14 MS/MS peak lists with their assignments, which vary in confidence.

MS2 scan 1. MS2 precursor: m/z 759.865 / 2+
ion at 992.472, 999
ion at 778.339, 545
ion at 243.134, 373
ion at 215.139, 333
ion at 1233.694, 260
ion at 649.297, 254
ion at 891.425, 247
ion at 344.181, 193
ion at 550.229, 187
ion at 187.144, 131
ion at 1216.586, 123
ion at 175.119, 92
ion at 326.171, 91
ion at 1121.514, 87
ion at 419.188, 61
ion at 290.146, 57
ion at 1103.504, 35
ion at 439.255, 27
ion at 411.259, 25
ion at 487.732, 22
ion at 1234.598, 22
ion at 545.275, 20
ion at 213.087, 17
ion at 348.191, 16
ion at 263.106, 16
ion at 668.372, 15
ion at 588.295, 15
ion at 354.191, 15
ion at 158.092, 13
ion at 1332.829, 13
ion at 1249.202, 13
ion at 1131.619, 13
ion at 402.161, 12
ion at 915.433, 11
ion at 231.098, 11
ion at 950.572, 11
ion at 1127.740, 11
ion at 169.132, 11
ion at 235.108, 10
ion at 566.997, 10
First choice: no peptide assigned

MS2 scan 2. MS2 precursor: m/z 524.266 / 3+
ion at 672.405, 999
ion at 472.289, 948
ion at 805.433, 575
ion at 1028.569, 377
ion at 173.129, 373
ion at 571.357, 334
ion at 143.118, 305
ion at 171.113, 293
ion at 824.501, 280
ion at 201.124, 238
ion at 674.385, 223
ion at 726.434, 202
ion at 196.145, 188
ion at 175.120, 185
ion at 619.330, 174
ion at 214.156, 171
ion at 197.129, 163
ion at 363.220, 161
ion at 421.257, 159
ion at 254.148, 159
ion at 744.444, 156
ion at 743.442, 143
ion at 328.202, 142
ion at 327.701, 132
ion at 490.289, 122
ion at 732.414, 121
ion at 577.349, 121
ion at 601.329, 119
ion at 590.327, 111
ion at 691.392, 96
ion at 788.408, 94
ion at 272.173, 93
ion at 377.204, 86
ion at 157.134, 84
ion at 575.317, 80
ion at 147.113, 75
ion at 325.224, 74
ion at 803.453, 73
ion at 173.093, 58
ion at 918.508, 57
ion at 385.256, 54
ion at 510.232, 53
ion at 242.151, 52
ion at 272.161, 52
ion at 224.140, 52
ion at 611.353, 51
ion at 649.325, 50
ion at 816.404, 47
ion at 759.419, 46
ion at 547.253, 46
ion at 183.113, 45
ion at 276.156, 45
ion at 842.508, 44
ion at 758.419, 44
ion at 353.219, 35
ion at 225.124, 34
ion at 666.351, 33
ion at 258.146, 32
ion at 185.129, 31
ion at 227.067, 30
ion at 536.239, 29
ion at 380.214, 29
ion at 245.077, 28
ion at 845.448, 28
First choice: unassigned

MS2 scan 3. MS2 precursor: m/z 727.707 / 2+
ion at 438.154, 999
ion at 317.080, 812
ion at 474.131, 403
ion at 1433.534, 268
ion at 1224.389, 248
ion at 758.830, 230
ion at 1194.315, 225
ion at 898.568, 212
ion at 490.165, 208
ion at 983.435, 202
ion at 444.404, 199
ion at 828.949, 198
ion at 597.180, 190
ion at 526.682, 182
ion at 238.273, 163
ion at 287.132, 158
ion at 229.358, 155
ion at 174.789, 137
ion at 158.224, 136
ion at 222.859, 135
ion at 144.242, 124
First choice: unassigned

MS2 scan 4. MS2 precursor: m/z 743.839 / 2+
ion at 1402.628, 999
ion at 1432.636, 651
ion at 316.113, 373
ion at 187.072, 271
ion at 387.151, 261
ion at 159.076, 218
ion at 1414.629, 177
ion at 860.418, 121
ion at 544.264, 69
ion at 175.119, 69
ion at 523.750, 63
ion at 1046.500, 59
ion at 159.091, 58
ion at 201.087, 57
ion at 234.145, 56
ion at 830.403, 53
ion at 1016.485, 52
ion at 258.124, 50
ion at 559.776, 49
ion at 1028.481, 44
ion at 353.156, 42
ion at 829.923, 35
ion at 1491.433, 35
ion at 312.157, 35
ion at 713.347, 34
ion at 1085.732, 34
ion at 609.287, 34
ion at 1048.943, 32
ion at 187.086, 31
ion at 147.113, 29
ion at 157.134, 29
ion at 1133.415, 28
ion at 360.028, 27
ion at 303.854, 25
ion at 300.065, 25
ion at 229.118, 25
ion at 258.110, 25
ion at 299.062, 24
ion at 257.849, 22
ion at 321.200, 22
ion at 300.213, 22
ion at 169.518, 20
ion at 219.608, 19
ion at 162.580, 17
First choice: unidentified

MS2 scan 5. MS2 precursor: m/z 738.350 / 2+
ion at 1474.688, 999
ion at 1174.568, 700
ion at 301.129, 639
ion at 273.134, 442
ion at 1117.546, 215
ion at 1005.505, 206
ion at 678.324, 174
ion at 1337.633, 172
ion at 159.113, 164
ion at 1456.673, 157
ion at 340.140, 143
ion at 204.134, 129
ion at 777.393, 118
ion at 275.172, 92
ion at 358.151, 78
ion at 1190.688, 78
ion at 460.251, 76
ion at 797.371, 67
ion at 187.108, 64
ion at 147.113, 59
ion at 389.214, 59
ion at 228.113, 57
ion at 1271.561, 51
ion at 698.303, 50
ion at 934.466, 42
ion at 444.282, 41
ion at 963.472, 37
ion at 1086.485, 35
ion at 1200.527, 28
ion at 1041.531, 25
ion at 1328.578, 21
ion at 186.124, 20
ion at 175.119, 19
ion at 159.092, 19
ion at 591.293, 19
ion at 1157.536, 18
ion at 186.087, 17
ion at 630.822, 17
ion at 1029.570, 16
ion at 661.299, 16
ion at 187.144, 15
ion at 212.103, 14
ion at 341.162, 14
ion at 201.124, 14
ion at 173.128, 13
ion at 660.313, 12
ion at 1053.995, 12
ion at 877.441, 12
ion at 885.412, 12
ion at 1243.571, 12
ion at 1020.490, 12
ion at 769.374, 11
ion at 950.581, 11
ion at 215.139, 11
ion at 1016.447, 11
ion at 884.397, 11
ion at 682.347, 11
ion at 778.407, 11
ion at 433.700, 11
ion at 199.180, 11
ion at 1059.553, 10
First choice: none found

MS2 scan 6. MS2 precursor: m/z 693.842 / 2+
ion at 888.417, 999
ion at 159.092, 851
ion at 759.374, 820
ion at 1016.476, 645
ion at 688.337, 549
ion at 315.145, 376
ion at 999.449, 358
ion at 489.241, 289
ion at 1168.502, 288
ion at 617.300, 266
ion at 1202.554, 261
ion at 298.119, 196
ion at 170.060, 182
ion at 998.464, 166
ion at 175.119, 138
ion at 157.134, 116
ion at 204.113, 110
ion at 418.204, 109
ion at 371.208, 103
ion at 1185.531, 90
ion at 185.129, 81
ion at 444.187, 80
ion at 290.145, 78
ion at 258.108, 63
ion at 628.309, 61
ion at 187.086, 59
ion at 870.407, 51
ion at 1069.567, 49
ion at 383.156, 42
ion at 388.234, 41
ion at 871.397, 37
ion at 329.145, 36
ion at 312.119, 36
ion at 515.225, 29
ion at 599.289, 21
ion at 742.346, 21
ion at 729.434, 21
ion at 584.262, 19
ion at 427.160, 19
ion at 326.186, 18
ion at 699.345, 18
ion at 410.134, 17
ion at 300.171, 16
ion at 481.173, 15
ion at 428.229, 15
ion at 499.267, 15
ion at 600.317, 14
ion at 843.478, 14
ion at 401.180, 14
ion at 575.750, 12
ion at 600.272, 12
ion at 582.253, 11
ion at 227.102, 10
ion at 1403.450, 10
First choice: no reliable match

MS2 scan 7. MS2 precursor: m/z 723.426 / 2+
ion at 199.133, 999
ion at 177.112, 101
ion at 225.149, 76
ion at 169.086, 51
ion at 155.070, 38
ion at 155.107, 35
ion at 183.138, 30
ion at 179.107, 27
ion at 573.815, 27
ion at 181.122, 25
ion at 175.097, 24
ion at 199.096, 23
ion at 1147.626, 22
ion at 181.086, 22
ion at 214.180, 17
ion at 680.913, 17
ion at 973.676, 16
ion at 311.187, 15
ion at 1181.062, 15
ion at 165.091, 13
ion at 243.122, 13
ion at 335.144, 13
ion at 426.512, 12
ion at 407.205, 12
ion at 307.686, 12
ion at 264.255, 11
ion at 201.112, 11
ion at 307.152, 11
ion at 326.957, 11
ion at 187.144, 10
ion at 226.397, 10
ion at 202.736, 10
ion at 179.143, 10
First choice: none found

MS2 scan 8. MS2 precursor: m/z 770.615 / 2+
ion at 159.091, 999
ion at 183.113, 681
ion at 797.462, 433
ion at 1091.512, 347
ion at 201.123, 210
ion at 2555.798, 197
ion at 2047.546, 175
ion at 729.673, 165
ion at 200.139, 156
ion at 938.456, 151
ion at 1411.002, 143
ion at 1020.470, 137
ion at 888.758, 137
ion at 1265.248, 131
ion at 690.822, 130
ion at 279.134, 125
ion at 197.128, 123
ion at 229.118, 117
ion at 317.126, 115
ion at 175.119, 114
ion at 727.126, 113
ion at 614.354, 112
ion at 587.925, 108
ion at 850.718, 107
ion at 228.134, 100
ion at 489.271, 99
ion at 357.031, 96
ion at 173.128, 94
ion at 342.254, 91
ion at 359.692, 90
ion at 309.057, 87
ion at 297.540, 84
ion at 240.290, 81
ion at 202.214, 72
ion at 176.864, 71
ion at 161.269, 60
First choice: unassigned

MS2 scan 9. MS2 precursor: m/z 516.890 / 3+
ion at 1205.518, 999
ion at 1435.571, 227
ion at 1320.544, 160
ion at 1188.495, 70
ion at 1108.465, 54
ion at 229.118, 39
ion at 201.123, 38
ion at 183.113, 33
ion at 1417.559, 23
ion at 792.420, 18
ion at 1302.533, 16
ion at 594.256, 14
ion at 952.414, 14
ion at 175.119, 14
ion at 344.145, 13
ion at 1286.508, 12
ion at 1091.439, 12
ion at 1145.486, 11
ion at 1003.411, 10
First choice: unidentified

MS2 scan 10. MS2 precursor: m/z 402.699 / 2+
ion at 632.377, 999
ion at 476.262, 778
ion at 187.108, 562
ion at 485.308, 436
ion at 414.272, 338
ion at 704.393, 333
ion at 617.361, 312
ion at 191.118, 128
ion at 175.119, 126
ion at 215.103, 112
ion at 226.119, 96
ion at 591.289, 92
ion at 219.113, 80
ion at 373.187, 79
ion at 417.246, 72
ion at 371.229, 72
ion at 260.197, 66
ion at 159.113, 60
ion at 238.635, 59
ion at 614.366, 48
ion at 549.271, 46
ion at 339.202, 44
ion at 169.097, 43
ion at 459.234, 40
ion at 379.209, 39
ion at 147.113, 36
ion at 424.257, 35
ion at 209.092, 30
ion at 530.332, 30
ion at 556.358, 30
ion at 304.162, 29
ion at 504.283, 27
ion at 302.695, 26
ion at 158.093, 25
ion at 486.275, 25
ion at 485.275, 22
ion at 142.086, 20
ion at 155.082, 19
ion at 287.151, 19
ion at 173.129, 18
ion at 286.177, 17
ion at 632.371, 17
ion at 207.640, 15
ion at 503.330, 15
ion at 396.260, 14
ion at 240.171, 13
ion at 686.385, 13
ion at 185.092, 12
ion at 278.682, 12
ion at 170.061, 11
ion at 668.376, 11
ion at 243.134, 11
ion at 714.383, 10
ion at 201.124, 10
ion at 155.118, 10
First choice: unidentified

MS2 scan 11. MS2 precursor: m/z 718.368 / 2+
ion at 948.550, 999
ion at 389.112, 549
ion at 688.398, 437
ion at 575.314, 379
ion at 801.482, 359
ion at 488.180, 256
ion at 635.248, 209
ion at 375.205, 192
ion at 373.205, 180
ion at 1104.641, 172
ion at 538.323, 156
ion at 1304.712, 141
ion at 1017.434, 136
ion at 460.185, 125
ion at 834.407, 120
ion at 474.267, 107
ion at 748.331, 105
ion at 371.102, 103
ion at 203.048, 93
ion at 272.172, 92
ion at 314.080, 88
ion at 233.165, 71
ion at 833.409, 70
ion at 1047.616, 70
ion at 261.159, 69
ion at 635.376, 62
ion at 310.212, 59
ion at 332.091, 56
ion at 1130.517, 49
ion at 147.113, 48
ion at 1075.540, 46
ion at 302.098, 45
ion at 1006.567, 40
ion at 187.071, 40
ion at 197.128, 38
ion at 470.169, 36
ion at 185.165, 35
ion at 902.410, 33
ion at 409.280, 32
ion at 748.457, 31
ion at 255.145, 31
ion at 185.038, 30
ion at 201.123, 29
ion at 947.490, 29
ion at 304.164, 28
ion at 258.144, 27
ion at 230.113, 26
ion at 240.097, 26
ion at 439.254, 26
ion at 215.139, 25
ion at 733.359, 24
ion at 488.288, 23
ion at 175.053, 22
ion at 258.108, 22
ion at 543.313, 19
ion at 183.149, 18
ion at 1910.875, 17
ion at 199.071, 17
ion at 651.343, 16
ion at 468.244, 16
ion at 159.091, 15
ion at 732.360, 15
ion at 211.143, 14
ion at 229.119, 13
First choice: no reliable match

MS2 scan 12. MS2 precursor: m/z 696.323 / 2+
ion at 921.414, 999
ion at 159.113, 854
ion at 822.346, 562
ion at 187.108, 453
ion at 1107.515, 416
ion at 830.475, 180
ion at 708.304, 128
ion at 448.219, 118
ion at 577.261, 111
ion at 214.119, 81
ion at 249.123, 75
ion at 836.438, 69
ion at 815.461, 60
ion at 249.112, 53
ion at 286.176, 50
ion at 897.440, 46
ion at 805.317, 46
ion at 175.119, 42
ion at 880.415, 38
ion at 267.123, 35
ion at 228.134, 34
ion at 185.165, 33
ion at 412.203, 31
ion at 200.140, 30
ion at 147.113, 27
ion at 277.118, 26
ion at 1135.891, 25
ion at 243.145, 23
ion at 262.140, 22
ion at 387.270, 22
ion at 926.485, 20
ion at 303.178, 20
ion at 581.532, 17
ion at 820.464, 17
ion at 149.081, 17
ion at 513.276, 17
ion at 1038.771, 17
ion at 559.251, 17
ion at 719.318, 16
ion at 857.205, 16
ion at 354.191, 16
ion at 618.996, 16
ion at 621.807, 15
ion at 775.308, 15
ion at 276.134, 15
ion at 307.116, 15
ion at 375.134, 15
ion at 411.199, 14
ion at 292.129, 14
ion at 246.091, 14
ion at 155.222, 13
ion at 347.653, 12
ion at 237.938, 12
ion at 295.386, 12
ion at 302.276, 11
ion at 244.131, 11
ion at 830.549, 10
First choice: no reliable match

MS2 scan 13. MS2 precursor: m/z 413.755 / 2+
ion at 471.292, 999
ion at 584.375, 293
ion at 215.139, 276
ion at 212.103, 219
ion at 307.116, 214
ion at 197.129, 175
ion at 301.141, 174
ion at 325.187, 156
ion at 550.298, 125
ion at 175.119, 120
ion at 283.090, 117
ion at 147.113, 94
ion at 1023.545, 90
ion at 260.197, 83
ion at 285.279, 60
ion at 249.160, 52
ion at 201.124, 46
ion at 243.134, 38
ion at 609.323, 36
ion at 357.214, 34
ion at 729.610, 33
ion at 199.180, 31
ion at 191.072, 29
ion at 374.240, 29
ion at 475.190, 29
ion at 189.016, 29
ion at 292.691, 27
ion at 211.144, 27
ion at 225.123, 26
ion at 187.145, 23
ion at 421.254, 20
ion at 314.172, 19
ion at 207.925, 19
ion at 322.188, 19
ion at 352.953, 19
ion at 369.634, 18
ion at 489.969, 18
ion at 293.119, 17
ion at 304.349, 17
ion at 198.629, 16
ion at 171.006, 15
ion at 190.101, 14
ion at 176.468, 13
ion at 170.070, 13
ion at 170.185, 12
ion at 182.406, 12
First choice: EILPNLK
Confidence: 0.85
Other possibilities: none
Matched intensity: 58%
What each peak is:
147.113	y1
260.197	y2
374.240	y3
471.292	y4
584.375	y5
292.691	y5^2
243.134	b2
357.214	y3-NH3
225.123	b2-H2O
215.139	a2
211.144	int. LP
212.103	int. PN
325.187	int. LPN

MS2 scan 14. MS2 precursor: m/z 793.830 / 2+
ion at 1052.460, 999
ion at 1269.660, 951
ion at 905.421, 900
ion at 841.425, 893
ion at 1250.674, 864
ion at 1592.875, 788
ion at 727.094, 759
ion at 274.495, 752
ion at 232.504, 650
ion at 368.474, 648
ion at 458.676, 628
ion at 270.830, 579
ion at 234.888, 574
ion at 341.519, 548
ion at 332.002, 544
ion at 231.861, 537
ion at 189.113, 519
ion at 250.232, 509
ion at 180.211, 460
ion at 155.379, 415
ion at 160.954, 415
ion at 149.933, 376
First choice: none found

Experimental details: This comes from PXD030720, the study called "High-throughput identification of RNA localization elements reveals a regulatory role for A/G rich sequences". The sample was obtained from Mus musculus. Desthiobiotinylated in vitro transcribed RNA probes on streptavidin beads incubated with differentiated CAD or N2a cell lysate; eluates TCA-precipitated, microwave-assisted trypsin digestion; nanoAcquity UPLC with Q Exactive, HCD; MaxQuant label-free. For digestion, trypsin was used. Recorded on Q Exactive HF. Fragments with a clear isotope pattern were recalculated as singly charged ions.